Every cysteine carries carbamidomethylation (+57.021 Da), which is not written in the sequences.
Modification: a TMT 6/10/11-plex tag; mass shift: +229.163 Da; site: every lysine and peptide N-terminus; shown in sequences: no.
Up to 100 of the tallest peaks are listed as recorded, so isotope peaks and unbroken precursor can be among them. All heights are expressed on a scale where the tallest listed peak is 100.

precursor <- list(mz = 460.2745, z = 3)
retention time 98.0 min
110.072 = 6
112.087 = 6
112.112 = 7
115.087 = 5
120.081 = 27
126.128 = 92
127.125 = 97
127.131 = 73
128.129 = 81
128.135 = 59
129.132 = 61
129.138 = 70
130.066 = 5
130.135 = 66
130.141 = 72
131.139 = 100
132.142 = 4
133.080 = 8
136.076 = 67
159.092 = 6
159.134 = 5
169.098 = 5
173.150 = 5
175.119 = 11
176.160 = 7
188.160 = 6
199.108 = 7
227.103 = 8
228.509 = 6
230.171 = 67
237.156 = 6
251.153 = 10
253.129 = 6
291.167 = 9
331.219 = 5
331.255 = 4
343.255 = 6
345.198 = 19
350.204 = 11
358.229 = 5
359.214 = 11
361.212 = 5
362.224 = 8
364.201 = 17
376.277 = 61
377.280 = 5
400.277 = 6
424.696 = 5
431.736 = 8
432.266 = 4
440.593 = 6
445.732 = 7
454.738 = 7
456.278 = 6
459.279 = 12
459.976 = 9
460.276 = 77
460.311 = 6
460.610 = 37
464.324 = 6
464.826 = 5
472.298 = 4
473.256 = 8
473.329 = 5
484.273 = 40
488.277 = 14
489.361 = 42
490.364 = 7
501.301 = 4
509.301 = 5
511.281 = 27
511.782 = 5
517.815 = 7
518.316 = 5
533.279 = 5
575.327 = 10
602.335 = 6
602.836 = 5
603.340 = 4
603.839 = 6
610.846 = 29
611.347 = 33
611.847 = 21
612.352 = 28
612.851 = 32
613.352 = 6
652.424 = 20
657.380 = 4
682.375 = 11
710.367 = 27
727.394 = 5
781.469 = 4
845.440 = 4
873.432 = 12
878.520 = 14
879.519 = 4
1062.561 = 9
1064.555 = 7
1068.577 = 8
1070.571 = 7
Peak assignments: 376.277 y1 +K, 489.361 y2 +L, 652.424 y3 +Y, 781.469 y4 +E, 878.520 y5 +P, 517.815 y6 2+ +R, 345.198 b1 +D, 501.301 b2 +R, 251.153 b2 2+, 727.394 b4 +PE, 364.201 b4 2+, 445.732 b5 2+ +Y, 509.301 y6-NH3 2+, 484.273 b2-NH3, 291.167 b3-NH3 2+, 710.367 b4-NH3, 873.432 b5-NH3, 460.276 parent 3+, 112.087 Imm-R-NH3, 136.076 Imm-Y, 230.171 cleaved tag, 126.128 reporter ion, 127.125 reporter ion, 127.131 reporter ion, 128.129 reporter ion, 128.135 reporter ion, 129.132 reporter ion, 129.138 reporter ion, 130.135 reporter ion, 130.141 reporter ion, 131.139 reporter ion, 132.142 reporter ion M+1, 377.280 y1 M+1, 460.610 parent 3+ M+1, 490.364 y2 M+1, 518.316 y6 2+ M+1, 879.519 y5 M+1
Proposed sequence: DRPEYLK (prob. 99%)
Monoisotopic mass: 1377.8022 Da; Error: -0.4 ppm; Bond coverage: 6 of 6; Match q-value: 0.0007; From protein: Large ribosomal subunit protein uL16 (RPL10, P41805); Position in protein: 177-183; Species: Saccharomyces cerevisiae; Order not shown by the fragments: none

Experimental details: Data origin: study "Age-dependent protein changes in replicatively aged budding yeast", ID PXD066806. The sample material stems from Saccharomyces cerevisiae. Recorded for this sample: strain: BY4743 (diploid); material: isolated nuclei. Peptides were generated by digestion with trypsin. Analysis was carried out on Q Exactive.